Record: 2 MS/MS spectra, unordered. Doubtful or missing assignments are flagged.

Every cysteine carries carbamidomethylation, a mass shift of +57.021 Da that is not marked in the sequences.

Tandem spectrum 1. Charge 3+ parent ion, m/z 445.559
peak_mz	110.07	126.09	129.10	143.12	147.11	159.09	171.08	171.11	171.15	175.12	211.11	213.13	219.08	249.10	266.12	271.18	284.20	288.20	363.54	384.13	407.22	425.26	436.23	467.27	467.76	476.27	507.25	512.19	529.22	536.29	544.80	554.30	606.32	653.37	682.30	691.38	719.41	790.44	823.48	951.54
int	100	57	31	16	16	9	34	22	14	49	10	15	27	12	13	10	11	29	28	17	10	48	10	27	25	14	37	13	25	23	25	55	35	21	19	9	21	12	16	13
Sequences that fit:
1. DMHQK(ac)VEHIR	about even
2. DMHQK(ac)VEHLR	about even
Fragment assignments (top candidate):
mz,ion
110.07,imm H
126.09,imm K(ac)-NH3
143.12,imm K(ac)
175.12,y(1)
213.13,y(3)²⁺
219.08,a(2)
266.12,internal HQ
271.18,y(2)-NH3
288.20,y(2)
363.54,y(8)³⁺
384.13,b(3)
407.22,y(9)³⁺
425.26,y(3)
436.23,internal HQK(ac)
467.27,y(7)-H2O²⁺
467.76,y(7)-NH3²⁺
476.27,y(7)²⁺
512.19,b(4)
536.29,y(4)-H2O
544.80,y(8)²⁺
554.30,y(4)
653.37,y(5)
682.30,b(5)
823.48,y(6)
951.54,y(7)

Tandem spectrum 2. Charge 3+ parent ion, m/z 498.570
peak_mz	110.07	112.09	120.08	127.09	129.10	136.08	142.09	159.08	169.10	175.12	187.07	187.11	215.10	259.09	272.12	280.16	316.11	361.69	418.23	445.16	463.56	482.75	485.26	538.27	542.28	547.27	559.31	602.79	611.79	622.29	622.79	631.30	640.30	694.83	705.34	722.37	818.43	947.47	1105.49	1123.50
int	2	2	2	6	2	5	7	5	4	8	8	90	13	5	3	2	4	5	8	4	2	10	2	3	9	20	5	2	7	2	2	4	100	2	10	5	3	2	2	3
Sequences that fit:
1. DVGEEELYGGGGRR	more likely than not
Fragment assignments:
mz,ion
112.09,imm R-NH3
136.08,imm Y
159.08,internal GE-CO
175.12,y(1)
187.07,internal GE
187.11,a(2)
215.10,b(2)
259.09,internal EE
272.12,b(3)
280.16,y(6)²⁺
316.11,internal GEE
361.69,y(7)²⁺
418.23,y(8)²⁺
445.16,internal GEEE
482.75,y(9)²⁺
485.26,y(5)-NH3
538.27,y(10)-H2O²⁺
542.28,y(6)-NH3
547.27,y(10)²⁺
559.31,y(6)
602.79,y(11)-H2O²⁺
611.79,y(11)²⁺
631.30,y(12)-H2O²⁺
640.30,y(12)²⁺
705.34,y(7)-NH3
722.37,y(7)
818.43,y(8)-NH3
947.47,y(9)-NH3

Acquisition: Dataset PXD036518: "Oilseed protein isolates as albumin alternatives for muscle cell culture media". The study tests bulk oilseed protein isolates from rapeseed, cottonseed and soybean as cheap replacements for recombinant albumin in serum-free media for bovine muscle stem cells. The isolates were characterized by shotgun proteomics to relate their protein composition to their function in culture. Experimental condition: organism: Brassica napus; material: rapeseed protein isolate; extract: alkaline extraction, acid precipitation, soluble at pH 7.2, ultrafiltration 3 kDa. Enzyme: trypsin. Instrument: Orbitrap Exploris 480, HCD.